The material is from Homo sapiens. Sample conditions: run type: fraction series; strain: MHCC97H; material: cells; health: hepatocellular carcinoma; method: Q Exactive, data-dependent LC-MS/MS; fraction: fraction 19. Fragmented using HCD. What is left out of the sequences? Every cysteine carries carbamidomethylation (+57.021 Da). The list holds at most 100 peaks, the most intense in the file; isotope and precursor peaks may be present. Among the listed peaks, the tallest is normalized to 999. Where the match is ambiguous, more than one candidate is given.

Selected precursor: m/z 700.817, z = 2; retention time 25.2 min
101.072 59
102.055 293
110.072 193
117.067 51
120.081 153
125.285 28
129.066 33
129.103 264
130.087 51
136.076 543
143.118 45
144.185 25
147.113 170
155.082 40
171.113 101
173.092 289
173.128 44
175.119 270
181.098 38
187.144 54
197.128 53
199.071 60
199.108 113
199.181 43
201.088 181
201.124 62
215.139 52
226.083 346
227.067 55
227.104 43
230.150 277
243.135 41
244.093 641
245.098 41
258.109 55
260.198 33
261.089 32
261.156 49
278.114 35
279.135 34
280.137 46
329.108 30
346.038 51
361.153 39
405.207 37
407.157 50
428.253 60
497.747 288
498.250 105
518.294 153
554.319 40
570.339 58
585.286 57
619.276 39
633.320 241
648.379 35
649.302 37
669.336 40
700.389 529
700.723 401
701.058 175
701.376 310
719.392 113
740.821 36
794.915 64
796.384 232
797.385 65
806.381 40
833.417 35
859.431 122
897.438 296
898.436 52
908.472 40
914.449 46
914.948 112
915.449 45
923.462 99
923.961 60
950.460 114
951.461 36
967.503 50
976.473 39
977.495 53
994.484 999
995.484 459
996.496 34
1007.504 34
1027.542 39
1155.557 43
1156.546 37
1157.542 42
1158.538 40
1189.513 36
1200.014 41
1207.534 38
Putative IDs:
1) ENYPTYDLTER, probability 99%
Elemental formula: C61H89N15O23
Matched intensity: 51%
Protein: Protein DEK (DEK, P35659)
Protein's organism: Homo sapiens
Measured neutral mass: 1399.619 Da
Stretches of unproven order: E1-N2, T9-E10
Assignments:
- 175.119: y1 +R
- 405.207: y3 +TE
- 518.294: y4 +L
- 633.320: y5 +D
- 796.384: y6 +Y
- 897.438: y7 +T
- 994.484: y8 +P
- 497.747: y8 2+
- 1157.542: y9 +Y
- 244.093: b2 +EN
- 407.157: b3 +Y
- 976.473: y8-H2O
- 226.083: b2-H2O
- 227.067: b2-NH3
- 102.055: a1
- 171.113: PT-CO internal
- 181.098: PT-H2O internal
- 187.144: LT-CO internal
- 197.128: LT-H2O internal
- 199.108: PT internal
- 215.139: LT internal
- 278.114: NY internal
- 136.076: imm(Y)
- 245.098: b2 13C
- 498.250: y8 2+ 13C
- 797.385: y6 13C
- 898.436: y7 13C
- 995.484: y8 13C
- 996.496: y8 13C2
- 1158.538: y9 13C